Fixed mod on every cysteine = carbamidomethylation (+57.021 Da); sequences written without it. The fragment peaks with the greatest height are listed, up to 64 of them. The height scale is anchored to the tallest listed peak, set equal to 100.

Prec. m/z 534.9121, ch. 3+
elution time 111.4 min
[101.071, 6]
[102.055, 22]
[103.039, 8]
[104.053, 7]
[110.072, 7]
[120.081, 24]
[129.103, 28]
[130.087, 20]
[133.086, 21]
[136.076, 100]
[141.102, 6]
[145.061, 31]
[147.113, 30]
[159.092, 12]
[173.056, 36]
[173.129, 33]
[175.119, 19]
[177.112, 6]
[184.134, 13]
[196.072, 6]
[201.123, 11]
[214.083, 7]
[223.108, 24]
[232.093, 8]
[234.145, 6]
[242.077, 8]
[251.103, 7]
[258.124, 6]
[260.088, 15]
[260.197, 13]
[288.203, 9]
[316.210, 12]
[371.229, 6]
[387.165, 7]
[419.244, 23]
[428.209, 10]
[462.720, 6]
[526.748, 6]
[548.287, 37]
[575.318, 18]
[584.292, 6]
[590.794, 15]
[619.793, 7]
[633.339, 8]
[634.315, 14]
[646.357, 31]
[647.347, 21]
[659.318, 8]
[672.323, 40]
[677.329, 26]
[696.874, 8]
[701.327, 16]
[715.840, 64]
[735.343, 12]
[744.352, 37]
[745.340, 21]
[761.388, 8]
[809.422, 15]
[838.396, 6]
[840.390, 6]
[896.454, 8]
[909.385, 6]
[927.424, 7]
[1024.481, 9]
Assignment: N[Deamidated]GSYRPSYEEMLR 0.99
Modifications: deamidation on N1
Molecular formula: C68H103N19O24S
Error: +0.0 ppm
Bonds covered: 12 of 12
Organism: Homo sapiens
Residues the ladder does not order: none
Peak annotations:
[101.071, 6] <none>
[102.055, 22] <E immonium>
[103.039, 8] <none>
[104.053, 7] <M immonium>
[110.072, 7] <none>
[120.081, 24] <none>
[129.103, 28] <none>
[130.087, 20] <none>
[133.086, 21] <none>
[136.076, 100] <Y immonium>
[141.102, 6] <none>
[145.061, 31] <a2>
[147.113, 30] <none>
[159.092, 12] <none>
[173.056, 36] <b2>
[173.129, 33] <none>
[175.119, 19] <y1>
[177.112, 6] <none>
[184.134, 13] <none>
[196.072, 6] <none>
[201.123, 11] <none>
[214.083, 7] <none>
[223.108, 24] <internal SY-CO>
[232.093, 8] <a3>
[234.145, 6] <none>
[242.077, 8] <b3-H2O>
[251.103, 7] <internal SY>
[258.124, 6] <none>
[260.088, 15] <b3>
[260.197, 13] <none>
[288.203, 9] <y2>
[316.210, 12] <none>
[371.229, 6] <none>
[387.165, 7] <none>
[419.244, 23] <y3>
[428.209, 10] <none>
[462.720, 6] <none>
[526.748, 6] <none>
[548.287, 37] <y4>
[575.318, 18] <none>
[584.292, 6] <none>
[590.794, 15] <y9^2+>
[619.793, 7] <none>
[633.339, 8] <none>
[634.315, 14] <none>
[646.357, 31] <none>
[647.347, 21] <none>
[659.318, 8] <y5-H2O>
[672.323, 40] <y10^2+>
[677.329, 26] <y5>
[696.874, 8] <none>
[701.327, 16] <none>
[715.840, 64] <y11^2+>
[735.343, 12] <y12-H2O^2+>
[744.352, 37] <y12^2+>
[745.340, 21] <none>
[761.388, 8] <none>
[809.422, 15] <none>
[838.396, 6] <none>
[840.390, 6] <y6>
[896.454, 8] <none>
[909.385, 6] <none>
[927.424, 7] <y7>
[1024.481, 9] <y8>

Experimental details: Sample organism: Homo sapiens. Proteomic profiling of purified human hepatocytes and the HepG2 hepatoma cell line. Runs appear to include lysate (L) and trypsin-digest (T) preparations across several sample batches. Sample conditions: method: Q Exactive, LC-MS/MS. The protease here was trypsin. Tandem mass spectra were obtained by HCD.